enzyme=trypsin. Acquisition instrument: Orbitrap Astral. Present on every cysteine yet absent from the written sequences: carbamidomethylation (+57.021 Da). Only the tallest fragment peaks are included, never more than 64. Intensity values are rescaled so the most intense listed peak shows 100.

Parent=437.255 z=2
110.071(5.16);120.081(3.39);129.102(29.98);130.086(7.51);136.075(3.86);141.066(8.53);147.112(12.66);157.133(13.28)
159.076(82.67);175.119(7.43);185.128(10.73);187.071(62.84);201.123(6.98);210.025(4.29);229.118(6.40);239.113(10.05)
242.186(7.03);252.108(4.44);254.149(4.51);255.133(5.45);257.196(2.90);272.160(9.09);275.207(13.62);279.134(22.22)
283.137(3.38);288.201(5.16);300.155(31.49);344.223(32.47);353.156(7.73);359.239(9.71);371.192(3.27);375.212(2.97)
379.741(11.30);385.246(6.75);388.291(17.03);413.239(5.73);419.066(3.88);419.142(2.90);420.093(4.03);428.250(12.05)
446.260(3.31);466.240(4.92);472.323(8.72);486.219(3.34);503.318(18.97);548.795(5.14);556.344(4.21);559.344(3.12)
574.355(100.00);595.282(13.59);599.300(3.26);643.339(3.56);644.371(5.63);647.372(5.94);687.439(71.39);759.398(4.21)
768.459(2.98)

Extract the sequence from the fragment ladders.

Precursor m/z 437.255 at 2+ works out to 872.495 Da neutral mass.

The y-ion series, read from the C-terminus, with a start of 19.018 (water plus a proton):
y1 147.112: +128.094 = K
y2 275.207: +128.095 = K
y3 388.291: +113.084 = L/I
y4 503.318: +115.027 = D
y5 574.355: +71.037 = A
y6 687.439: +113.084 = L/I
Going from the last y ion to the whole peptide (MH+): 186.06 = a gap that could be W, or A + D, or E + G

Reading from the N-terminal end, the b series starts at a proton (1.007):
b 187.071: +186.064 = a gap that could be W, or A + D, or E + G
b 300.155: +113.084 = L/I
b 371.192: +71.037 = A
b 486.219: +115.027 = D
b 599.300: +113.081 = L/I
Delta (MH+ - H2O - last b): 256.19 = tentatively K + K

Sequence with mass gaps: [186.064 Da]LADLKK. L = Leu or Ile.

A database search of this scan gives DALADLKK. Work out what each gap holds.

Gap 186.064 -> DA (186.064)
Calculated mass 872.497 Da; observed 872.495 Da.

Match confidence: confident, 98%
Fragment assignments: 129.10 y1-H2O; 130.09 y1-NH3; 147.11 y1; 157.13 int(AL-CO); 159.08 a2; 185.13 int(AL); 187.07 b2; 201.12 int(DL-CO); 229.12 int(DL); 242.19 int(LK); 257.20 y2-H2O; 272.16 a3; 275.21 y2; 300.16 b3; 344.22 y6^2+; 371.19 b4; 379.74 y7^2+; 388.29 y3; 413.24 int(LADL); 428.25 p-H2O^2+; 486.22 b5; 503.32 y4; 556.34 y5-H2O; 574.36 y5; 599.30 b6; 687.44 y6